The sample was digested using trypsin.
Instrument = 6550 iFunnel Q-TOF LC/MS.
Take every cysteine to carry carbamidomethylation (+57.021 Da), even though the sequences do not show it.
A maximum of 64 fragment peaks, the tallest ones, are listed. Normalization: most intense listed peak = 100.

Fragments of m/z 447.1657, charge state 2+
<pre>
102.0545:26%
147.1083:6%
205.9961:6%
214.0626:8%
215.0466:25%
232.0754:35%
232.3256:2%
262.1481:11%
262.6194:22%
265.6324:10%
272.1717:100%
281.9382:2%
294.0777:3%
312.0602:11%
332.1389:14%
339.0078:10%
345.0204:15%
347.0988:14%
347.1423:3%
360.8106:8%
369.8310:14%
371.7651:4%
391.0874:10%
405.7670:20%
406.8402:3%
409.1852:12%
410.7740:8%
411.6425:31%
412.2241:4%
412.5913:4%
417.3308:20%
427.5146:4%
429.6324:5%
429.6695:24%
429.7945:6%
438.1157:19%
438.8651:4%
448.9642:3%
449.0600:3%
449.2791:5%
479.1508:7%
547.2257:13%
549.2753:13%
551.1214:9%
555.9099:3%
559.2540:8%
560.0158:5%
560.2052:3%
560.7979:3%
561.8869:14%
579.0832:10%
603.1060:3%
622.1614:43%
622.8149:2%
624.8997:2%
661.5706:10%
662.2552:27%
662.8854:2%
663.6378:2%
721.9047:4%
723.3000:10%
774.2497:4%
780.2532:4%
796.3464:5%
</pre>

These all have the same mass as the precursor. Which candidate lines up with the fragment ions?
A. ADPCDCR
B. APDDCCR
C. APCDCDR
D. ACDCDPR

Option D, ACDCDPR. Number of matched b and y ions: 1 for A, 1 for B, 1 for C and 7 for D.

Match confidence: very likely
Peak labels:
* 272.1717 = y2+
* 622.1614 = b5+
* 232.0754 = b2+
* 411.6425 = y6++
* 662.2552 = y5+
* 347.0988 = b3+
* 547.2257 = y4+
* 551.1214 = internal CDCD
* 214.0626 = b2-H2O+